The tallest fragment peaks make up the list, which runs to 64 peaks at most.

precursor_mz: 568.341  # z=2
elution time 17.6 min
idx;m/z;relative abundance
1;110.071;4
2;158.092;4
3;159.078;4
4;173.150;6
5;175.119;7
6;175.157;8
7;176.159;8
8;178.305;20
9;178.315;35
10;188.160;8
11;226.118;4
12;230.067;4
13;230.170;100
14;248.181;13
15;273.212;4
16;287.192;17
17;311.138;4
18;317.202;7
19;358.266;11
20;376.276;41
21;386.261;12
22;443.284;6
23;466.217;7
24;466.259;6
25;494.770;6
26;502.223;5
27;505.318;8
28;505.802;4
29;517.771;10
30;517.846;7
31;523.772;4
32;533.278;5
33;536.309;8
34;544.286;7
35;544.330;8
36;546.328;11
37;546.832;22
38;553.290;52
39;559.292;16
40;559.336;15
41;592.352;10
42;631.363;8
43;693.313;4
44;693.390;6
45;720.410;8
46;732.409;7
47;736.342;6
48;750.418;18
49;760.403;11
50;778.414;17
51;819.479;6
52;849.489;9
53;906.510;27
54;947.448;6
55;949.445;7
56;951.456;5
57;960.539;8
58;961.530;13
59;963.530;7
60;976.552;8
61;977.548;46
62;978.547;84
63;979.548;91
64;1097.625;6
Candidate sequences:
1. [TMT6plex]-GVGTSEK[TMT6plex] | high, 99%
Modifications: a TMT 6/10/11-plex tag on the N-terminus and a TMT 6/10/11-plex tag on K7 | Chemical formula: C43[13C]8H88N10[15N]2O16 | Calculated mass: 1134.6650 Da | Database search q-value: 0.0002 | Measured neutral mass: 1134.667 Da | Residues whose order the peaks leave open: none
Identified fragments:
230.170 → intact tag
287.192 → b1
358.266 → a2
376.276 → y1
386.261 → b2
443.284 → b3
505.318 → y2
544.330 → b4
559.336 → parent-H2O 2+
592.352 → y3
631.363 → b5
732.409 → y5-H2O
750.418 → y5
760.403 → b6
849.489 → y6

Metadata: The sample under study is from Arabidopsis thaliana. Sample conditions: strain: Col-4; material: seedlings; genotype: wild type; medium: half-strength Murashige and Skoog, 1% sucrose, agar; fraction: 5. Proteins were subjected to digestion with trypsin. MS2 spectra: HCD, acquired on Orbitrap Fusion Lumos.